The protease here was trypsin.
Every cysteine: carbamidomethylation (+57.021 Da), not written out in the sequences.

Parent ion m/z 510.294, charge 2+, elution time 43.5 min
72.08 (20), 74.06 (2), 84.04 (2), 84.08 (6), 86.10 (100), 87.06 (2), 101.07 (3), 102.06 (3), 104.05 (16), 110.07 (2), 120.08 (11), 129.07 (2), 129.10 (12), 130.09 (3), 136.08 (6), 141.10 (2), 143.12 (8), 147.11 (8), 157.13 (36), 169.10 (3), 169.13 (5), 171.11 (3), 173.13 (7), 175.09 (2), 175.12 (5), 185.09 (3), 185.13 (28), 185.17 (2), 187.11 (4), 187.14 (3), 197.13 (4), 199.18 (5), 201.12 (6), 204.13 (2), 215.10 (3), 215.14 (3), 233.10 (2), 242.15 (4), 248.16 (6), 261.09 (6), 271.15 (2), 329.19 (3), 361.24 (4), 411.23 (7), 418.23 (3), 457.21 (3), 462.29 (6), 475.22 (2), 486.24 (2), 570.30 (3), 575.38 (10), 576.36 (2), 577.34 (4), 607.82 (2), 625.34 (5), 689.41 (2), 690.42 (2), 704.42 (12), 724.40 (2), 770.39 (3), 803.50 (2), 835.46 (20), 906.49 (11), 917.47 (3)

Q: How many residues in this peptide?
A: Residue count: 9.

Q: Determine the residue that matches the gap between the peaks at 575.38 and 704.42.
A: The observed gap, 129.04, agrees with the residue mass of glutamate (E), 129.04.

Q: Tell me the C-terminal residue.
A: K, that is, lysine.

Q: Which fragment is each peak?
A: [(86.10, "immonium L/I"), (157.13, "a2"), (185.13, "b2"), (835.46, "y7"), (104.05, "immonium M"), (704.42, "y6"), (129.10, "y1-H2O"), (906.49, "y8"), (575.38, "y5"), (147.11, "y1"), (248.16, "y2"), (84.08, "immonium K-NH3"), (261.09, "int(ME)"), (462.29, "y4"), (197.13, "int(LT-H2O)"), (361.24, "y3"), (130.09, "y1-NH3"), (102.06, "immonium E"), (418.23, "y7^2"), (187.14, "int(LT-CO)"), (215.14, "int(LT)"), (84.04, "immonium E-H2O"), (233.10, "int(ME-CO)"), (74.06, "immonium T"), (475.22, "int(MELT)")]

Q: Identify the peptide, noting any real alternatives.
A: LAMELTITK 99%

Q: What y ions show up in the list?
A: y1, y2, y3, y4, y5, y6, y7 and y8.

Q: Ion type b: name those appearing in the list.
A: b2.

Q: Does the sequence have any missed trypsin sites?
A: There are none.